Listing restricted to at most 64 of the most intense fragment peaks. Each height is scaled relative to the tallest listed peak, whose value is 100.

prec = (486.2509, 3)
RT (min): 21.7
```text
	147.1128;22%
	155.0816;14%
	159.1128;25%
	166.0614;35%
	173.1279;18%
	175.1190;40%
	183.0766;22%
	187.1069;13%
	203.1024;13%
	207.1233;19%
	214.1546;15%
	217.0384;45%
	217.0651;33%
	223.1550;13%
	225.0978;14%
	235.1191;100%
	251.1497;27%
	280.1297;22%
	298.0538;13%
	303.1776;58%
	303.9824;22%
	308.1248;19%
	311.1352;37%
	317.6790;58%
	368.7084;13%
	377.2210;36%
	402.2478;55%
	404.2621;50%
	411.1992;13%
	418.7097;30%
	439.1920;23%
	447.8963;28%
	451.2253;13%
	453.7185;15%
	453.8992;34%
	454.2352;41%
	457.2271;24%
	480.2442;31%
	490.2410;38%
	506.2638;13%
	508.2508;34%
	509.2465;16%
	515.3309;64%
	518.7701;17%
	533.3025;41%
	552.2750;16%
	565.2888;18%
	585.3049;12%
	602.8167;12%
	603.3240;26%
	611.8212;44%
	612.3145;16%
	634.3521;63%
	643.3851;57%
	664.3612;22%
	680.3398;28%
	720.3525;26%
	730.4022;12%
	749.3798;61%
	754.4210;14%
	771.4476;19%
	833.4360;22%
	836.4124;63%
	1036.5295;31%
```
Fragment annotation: 147.1128 y1, 404.2621 y3, 533.3025 y4, 634.3521 y5, 317.6790 y5++, 749.3798 y6, 836.4124 y7, 418.7097 y7++, 1036.5295 y9, 518.7701 y9++, 611.8212 y11++, 453.8992 y12+++, 235.1191 b2, 508.2508 b5, 602.8167 y11-H2O++, 490.2410 b5-H2O, 603.3240 b6-H2O, 453.7185 b9-H2O++, 207.1233 a2, 480.2442 precursor-H2O+++, 159.1128 int SV-CO, 187.1069 int SV, 225.0978 int HS, 411.1992 int HSVS, 454.2352 y12+++ isotope
Candidates:
* PHSVSLSDTETRK (prob. 99%)
Modified residues: none
Mass error: -0.6 ppm
Backbone bonds with an ion: 10 of 12
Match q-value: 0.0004
Species: Bos taurus
Observed mass: 1455.731 Da
Order not shown by the fragments: S3-V4, T11-R12

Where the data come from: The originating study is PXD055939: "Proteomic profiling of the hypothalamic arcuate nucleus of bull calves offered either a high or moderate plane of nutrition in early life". Origin (species): Bos taurus. Sample details: material: hypothalamic arcuate nucleus. The proteins underwent trypsin digestion. Acquired on Q Exactive HF with HCD.